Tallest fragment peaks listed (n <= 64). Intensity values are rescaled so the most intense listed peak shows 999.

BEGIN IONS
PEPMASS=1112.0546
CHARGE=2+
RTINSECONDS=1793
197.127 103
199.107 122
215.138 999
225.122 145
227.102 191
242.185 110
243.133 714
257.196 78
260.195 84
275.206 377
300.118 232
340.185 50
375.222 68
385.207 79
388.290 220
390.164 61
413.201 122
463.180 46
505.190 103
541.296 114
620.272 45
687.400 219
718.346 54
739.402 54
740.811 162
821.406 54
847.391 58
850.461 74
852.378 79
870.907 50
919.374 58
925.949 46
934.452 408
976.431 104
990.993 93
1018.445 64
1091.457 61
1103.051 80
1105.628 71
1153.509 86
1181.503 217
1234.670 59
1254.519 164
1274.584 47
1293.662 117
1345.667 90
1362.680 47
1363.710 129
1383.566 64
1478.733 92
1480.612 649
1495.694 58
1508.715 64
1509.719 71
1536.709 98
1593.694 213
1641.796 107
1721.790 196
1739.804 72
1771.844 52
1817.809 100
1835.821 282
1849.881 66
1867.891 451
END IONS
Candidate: EILPEYDEERVYPSDIKK
Confidence: 99%
Modified residues: none
Elemental formula: C100H155N23O34
Calculated monoisotopic mass: 2222.1107 Da
Precursor error: -7.2 ppm
Matched intensity: 66%
Bond coverage: 12 of 17
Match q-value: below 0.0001
Protein: Uncharacterized protein (Fjoh_2533, A5FGV6)
Organism: Flavobacterium johnsoniae
Precursor neutral mass: 2222.095 Da
Residues whose order the peaks leave open: E1-I2, P4-E5, P13-D15
Fragment assignments: 215.138 is a2, 243.133 is b2, 1867.891 is y15, 934.452 is y15++, 275.206 is y2, 1835.821 is b15, 300.118 is internal-PSD, 388.290 is y3, 687.400 is y6, 227.102 is internal-PE, 225.122 is b2-H2O, 1363.710 is y11, 199.107 is internal-PE-CO, 413.201 is internal-PSDI, 541.296 is internal-PSDIK, 242.185 is internal-IK, 1641.796 is y13, 505.190 is internal-PEYD, 1817.809 is b15-H2O, 1536.709 is b12, 990.993 is y16++, 1478.733 is y12, 1103.051 is parent-H2O++, 257.196 is y2-H2O, 850.461 is y7, 1105.628 is y9, 1509.719 is a12 isotope, 1849.881 is y15-H2O, 1508.715 is a12, 390.164 is internal-PEY, 1234.670 is y10, 821.406 is y13++, 340.185 is internal-LPE, 1274.584 is b10, 463.180 is internal-YPSD

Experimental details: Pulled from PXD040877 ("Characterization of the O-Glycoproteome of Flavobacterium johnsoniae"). Taxonomy: Flavobacterium johnsoniae UW101. Sample conditions: strain: UW101; material: soluble fraction; extract: SDS-PAGE gel bands, trypsin digest. Enzyme used for proteolysis: trypsin. Data were collected on Orbitrap Fusion Lumos.